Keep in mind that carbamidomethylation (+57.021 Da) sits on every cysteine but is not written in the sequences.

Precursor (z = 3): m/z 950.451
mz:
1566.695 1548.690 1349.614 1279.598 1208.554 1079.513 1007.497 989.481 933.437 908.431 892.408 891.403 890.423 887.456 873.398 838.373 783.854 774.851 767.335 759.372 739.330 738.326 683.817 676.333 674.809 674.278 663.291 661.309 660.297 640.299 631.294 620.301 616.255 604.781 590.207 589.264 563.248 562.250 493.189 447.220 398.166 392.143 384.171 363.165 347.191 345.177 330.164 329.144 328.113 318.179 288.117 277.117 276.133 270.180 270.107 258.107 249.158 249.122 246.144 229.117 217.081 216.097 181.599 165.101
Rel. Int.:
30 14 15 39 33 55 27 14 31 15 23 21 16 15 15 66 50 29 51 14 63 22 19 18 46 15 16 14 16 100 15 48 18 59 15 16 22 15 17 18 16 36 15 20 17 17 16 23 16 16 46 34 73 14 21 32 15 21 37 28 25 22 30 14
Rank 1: FQSSAVM[+15.9949]ALQEASEAYLVGLFEDTNL (confidence 99%)
Modified residues: oxidation on M7; Molecular formula: C126H193N29O44S; Peptide ends: one end was not made by the enzyme
Fragment annotation: 229.117 -> y2-NH3, 246.144 -> y2, 270.107 -> EAS-H2O internal, 270.180 -> LVG internal, 276.133 -> b2, 288.117 -> EAS internal, 318.179 -> GLF internal, 329.144 -> QEA internal, 330.164 -> y3-NH3, 345.177 -> SSAV internal, 347.191 -> y3, 363.165 -> b3, 392.143 -> FED internal, 447.220 -> GLFE internal, 493.189 -> FEDT internal, 620.301 -> b6, 738.326 -> y6, 767.335 -> b7, 838.373 -> b8, 887.456 -> b9-CH4SO, 890.423 -> y8-H2O, 891.403 -> y8-NH3, 892.408 -> y8-NH3 M+1, 908.431 -> y8, 933.437 -> b9-H2O, 989.481 -> y9-H2O, 1007.497 -> y9, 1079.513 -> b10, 1208.554 -> b11, 1279.598 -> b12, 1548.690 -> b15-H2O, 1566.695 -> b15

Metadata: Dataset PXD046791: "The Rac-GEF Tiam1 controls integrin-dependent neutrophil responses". The sample derives from Mus musculus. The study asks how the Rac-GEF Tiam1 controls neutrophil adhesion, migration and effector responses. Proteins binding nucleotide-free GST-Rac1-G15A were pulled down from fMLP-stimulated wild type and Tiam1 knockout mouse neutrophils and identified by mass spectrometry. Cleaved with trypsin. MS2 spectra: HCD, acquired on Orbitrap Fusion Lumos.